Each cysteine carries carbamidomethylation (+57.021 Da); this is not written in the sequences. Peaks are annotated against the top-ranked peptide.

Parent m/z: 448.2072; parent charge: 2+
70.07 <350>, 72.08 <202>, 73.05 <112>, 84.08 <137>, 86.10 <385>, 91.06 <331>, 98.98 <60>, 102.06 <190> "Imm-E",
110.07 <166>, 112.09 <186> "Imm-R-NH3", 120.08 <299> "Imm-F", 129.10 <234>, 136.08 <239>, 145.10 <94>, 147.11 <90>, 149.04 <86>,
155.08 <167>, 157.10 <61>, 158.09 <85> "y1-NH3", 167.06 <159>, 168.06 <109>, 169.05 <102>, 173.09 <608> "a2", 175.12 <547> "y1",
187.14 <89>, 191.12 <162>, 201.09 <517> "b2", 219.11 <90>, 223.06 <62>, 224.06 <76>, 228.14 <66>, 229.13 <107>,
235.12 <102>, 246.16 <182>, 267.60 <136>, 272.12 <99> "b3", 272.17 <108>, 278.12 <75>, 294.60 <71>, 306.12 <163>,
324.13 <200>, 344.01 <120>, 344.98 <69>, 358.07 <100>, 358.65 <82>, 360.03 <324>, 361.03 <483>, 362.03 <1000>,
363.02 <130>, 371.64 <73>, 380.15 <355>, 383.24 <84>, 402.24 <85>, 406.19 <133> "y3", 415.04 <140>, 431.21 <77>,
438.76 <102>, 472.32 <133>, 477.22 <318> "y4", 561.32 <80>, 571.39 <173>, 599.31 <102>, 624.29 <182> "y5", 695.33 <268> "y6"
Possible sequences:
1. AEAFAACR 0.98
Mods: only the fixed ones
Monoisotopic mass: 894.4018 Da
Error: -2.2 ppm
Source protein: Molybdopterin synthase catalytic subunit 1 (moaE, Q0RD19)
Residues: 159-166
Measured neutral mass: 894.400 Da
Order taken from the database: A1-E2, A6-C7

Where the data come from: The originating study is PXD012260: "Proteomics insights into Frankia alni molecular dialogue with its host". The sample was taken from Frankia alni ACN14a. Sample details: strain: ACN14a. The proteins underwent trypsin digestion. For these measurements the instrument was Q Exactive.